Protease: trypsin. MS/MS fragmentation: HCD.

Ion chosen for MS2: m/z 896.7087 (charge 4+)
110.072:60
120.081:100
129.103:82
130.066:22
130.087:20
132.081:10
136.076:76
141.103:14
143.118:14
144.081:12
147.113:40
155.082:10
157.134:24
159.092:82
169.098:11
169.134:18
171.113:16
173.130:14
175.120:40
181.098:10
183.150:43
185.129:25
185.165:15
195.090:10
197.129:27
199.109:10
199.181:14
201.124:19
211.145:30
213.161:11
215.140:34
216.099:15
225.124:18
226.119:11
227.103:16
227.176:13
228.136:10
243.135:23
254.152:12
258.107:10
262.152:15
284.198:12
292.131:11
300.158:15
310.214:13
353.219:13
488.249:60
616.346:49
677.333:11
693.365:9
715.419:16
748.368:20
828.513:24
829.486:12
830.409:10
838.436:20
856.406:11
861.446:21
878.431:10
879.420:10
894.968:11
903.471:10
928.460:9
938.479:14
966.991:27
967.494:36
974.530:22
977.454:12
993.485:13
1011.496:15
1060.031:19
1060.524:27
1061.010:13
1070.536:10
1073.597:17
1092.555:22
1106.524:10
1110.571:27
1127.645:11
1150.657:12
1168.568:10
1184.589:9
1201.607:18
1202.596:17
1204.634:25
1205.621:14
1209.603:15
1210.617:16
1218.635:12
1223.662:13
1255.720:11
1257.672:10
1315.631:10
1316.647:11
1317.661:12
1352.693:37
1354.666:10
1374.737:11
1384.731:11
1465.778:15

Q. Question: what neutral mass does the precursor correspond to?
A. 3582.806 Da [(m/z − 1.00728) × 4].

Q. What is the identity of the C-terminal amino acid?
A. R (arginine).

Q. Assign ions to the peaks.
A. 175.120 (y1 +R), 262.152 (y2 +S), 488.249 (y4 +PE), 616.346 (y5 +K), 715.419 (y6 +V), 1127.645 (y10), 1255.720 (y11 +Q), 838.436 (y14²⁺ +YQE), 938.479 (y16²⁺ +AE), 966.991 (y17²⁺ +G), 1060.031 (y18²⁺ +W), 185.129 (b2 +AI), 284.198 (b3 +V), 1011.496 (b10), 1110.571 (b11 +V), 1223.662 (b12 +L), 1352.693 (b13 +E), 1465.778 (b14 +I), 300.158 (y5-NH3²⁺), 993.485 (b10-H2O), 1092.555 (b11-H2O), 157.134 (a2), 258.107 (int(GAE)), 110.072 (imm(H)), 136.076 (imm(Y)), 159.092 (imm(W)), 967.494 (y17²⁺ isotope), 1060.524 (y18²⁺ isotope)

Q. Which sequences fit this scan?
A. AIVVGDHTMSVLEIWGAEYQEQDAILVKPESR [99%]

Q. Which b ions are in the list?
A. b2, b3, b10, b11, b12, b13 and b14.

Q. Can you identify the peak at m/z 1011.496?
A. The peak at m/z 1011.496 comes from b10, that is, the first 10 residues (AIVVGDHTMS), charge 1+.

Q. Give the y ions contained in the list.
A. y1, y2, y4, y5, y6, y10, y11, y14, y16, y17 and y18.

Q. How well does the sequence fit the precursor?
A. We calculate m/z 896.7080, so the error is +0.8 ppm.